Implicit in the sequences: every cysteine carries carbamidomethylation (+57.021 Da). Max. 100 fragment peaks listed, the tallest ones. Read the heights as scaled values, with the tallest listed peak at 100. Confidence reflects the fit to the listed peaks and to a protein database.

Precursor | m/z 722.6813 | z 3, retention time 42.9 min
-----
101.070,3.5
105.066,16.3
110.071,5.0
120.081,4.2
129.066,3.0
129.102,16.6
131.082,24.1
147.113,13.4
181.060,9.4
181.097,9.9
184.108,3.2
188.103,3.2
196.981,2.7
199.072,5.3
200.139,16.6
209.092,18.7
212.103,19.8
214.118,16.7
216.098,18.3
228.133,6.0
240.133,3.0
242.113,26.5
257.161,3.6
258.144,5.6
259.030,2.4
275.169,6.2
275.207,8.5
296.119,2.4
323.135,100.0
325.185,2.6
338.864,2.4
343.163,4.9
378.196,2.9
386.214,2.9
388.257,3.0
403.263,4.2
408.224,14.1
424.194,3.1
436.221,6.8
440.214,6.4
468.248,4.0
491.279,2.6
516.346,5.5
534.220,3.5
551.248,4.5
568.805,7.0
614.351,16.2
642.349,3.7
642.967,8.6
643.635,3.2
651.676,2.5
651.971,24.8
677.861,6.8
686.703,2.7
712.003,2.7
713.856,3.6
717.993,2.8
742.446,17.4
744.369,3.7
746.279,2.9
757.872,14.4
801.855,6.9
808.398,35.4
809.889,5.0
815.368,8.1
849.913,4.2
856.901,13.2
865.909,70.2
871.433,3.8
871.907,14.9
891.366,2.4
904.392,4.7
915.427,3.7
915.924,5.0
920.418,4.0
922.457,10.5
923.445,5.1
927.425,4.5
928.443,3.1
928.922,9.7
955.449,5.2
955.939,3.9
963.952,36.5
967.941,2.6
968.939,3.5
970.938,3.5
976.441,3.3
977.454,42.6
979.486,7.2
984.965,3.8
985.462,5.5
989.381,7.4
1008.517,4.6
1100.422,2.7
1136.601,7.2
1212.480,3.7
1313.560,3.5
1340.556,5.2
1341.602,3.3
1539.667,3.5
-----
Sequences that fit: {"(-17.03)-QPNLDTCAFHEQPELQKK": 0.99}
Chemical formula: C94H144N26O31S | Calculated monoisotopic mass: 2165.0212 Da | Intensity explained: 51% | Bond coverage: 13 of 17
Peak identities:
* 147.113 = y1
* 275.207 = y2
* 403.263 = y3
* 516.346 = y4
* 742.446 = y6
* 1136.601 = y9
* 568.805 = y9^2
* 642.349 = y10^2
* 677.861 = y11^2
* 757.872 = y12^2
* 808.398 = y13^2
* 865.909 = y14^2
* 922.457 = y15^2
* 979.486 = y16^2
* 209.092 = b2
* 323.135 = b3
* 436.221 = b4
* 551.248 = b5
* 129.102 = y1-H2O
* 491.279 = y8-H2O^2
* 856.901 = y14-H2O^2
* 534.220 = b5-NH3
* 181.097 = a2
* 408.224 = a4
* 184.108 = int PN-CO
* 200.139 = int NL-CO
* 212.103 = int PN
* 228.133 = int NL
* 257.161 = int QK
* 325.185 = int PNL
* 343.163 = int NLD
* 440.214 = int PNLD
* 468.248 = int QPEL
* 101.070 = imm. Q
* 110.071 = imm. H
* 120.081 = imm. F

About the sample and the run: Derived from Homo sapiens. Acquired with HCD fragmentation.